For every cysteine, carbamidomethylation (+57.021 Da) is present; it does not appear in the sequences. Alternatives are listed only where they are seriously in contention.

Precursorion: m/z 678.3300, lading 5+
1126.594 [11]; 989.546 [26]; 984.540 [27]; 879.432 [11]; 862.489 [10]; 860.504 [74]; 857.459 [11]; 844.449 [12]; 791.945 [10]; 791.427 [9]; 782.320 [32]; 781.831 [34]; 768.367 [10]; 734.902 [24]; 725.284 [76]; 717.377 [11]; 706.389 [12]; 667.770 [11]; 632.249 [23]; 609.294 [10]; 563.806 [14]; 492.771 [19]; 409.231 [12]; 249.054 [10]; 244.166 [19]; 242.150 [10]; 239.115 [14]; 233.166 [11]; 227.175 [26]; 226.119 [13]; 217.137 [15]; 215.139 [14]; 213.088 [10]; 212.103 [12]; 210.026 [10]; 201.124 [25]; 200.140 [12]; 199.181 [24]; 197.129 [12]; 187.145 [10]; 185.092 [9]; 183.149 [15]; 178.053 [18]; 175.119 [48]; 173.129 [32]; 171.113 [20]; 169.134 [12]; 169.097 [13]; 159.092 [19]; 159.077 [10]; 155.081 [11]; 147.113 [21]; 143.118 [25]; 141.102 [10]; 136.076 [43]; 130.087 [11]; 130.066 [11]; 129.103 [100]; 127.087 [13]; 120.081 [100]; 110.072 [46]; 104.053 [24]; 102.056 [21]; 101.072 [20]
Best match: PNTHHCLCGADADLIMLGLATHEPNFTIIR
Chance of being right: 0.90
Elemental formula: C146H231N43O44S3 | Calculated monoisotopic mass: 3386.6322 Da | Mass error: -5.5 ppm | Matched intensity: 41% | Bond coverage: 11 of 29 | Organism: Homo sapiens | Observed mass: 3386.614 Da | Order not fixed by the main ion series: P1-N2, T3-D11, I15-L17, L19-T21, P24-I29
Annotation: 175.119: y1, 860.504: y7, 989.546: y8, 1126.594: y9, 563.806: y9^2, 706.389: y12^2, 734.902: y13^2, 212.103: b2, 632.249: b11^2, 667.770: b12^2, 725.284: b13^2, 781.831: b14^2, 242.150: internal GLA, 102.056: imm E, 104.053: imm M, 110.072: imm H, 120.081: imm F

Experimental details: Sample: Homo sapiens. Sample details: material: peripheral blood mononuclear cells; treatment: inflammatory stimulation; extract: nuclear proteins; method: Q Exactive LC-MS/MS. The fragments were produced by HCD.